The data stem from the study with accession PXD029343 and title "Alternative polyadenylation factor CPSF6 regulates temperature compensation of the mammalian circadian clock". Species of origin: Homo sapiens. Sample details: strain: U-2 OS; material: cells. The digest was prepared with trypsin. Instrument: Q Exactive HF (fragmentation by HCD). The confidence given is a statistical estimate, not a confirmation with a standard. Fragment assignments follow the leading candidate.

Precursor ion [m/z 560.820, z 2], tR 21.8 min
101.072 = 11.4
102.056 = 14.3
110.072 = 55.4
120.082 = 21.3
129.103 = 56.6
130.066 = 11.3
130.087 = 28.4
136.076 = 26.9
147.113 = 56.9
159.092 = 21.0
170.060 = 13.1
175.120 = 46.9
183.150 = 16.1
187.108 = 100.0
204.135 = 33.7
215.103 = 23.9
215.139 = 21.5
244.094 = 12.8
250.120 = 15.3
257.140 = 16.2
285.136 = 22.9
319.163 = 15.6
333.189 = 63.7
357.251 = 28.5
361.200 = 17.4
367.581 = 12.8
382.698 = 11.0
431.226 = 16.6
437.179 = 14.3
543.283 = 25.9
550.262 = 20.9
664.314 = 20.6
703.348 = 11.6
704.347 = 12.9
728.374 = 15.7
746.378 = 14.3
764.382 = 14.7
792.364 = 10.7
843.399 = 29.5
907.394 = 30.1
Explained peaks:
m/z 147.113: y1
m/z 357.251: y3
m/z 285.136: b2
m/z 764.382: b6
m/z 382.698: b6 2+
m/z 431.226: b7 2+
m/z 129.103: y1-H2O
m/z 130.087: y1-NH3
m/z 746.378: b6-H2O
m/z 257.140: a2
m/z 101.072: imm(Q)
m/z 110.072: imm(H)
m/z 120.082: imm(F)
Assignment: HFQHLTPIK
Estimated confidence: 0.99
Modifications: none | Molecular formula: C53H81N15O12 | Calculated mass: 1119.6189 Da | Matched intensity: 35% | Bond coverage: 4 of 8 | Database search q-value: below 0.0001 | From protein: DNA damage-binding protein 2 (DDB2, Q92466) | Organism: Homo sapiens | Order not shown by the fragments: H1-F2, Q3-T6